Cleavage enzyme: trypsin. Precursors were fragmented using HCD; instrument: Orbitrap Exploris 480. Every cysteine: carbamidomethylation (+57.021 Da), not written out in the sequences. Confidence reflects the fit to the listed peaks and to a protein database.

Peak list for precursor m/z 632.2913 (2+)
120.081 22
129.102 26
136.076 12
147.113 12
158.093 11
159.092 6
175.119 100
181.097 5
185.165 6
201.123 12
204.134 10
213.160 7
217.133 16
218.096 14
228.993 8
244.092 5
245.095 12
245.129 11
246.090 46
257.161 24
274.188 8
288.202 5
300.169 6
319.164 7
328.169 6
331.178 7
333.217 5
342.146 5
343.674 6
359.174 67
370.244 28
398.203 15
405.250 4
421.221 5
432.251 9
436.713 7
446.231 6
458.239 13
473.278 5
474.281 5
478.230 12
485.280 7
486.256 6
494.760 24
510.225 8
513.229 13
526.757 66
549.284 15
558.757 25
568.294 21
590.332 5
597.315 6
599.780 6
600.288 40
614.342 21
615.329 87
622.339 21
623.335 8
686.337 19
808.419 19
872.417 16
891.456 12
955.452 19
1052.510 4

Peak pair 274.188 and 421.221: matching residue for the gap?
Observed difference: 147.033. Matching residue: methionine (M) with oxidation. Residue mass: 147.035.

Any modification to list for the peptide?
Yes, record oxidation on M3 and oxidation on M7.

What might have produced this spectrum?
#1 FPM[+15.9949]WHQM[+15.9949]VR | 99%

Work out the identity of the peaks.
175.119 y(1), 526.757 y(8)-CH4SO^2+, 600.288 prec-CH4SO^2+, 558.757 y(8)^2+, 257.161 y(2)-NH3, 120.081 Imm-F, 622.339 y(5)-CH4SO, 955.452 y(7)-CH4SO, 808.419 y(6)-CH4SO, 686.337 y(5), 217.133 a(2), 872.417 y(6), 549.284 y(4), 478.230 y(7)-CH4SO^2+, 158.093 y(1)-NH3, 245.129 b(2), 274.188 y(2), 510.225 y(7)^2+, 436.713 y(6)^2+, 485.280 y(4)-CH4SO, 343.674 y(5)^2+, 159.092 Imm-W, 421.221 y(3), 1052.510 y(8)-CH4SO

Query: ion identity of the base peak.
Identity of m/z 175.119: y(1) - the last residue (R), charge 1+.